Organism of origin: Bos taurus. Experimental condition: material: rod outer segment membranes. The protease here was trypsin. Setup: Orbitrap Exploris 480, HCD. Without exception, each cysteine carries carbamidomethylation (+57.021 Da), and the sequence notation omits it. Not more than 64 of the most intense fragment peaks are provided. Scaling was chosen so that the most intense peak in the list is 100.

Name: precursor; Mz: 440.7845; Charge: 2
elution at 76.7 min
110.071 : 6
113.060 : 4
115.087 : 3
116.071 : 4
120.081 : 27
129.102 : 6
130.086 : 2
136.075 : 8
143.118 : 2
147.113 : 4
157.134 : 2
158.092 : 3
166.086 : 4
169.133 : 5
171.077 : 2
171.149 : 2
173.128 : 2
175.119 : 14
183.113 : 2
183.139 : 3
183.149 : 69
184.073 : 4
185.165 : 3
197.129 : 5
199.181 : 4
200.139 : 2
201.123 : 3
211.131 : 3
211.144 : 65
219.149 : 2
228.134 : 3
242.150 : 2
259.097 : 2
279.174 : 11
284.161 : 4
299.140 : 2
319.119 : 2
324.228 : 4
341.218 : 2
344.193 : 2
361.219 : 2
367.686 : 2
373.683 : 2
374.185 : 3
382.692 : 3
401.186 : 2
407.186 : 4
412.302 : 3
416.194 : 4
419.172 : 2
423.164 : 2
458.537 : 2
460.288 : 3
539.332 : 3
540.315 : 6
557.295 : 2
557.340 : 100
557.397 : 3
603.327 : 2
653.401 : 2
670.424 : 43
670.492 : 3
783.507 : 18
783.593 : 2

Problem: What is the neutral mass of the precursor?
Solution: 879.554 Da, which is the difference m/z − 1.00728 multiplied by 2.

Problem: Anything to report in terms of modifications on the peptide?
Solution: Negative.

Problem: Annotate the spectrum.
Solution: 557.340 y5, 183.149 a2, 211.144 b2, 670.424 y6, 783.507 y7, 175.119 y1, 279.174 y5^2, 540.315 y5-NH3, 197.129 internal PV, 169.133 internal PV-CO, 324.228 b3, 284.161 internal PVS, 460.288 y4, 158.092 y1-NH3, 539.332 y5-H2O, 344.193 y3-NH3, 361.219 y3, 653.401 y6-NH3

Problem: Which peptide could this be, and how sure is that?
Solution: PLLPVSVR (0.99)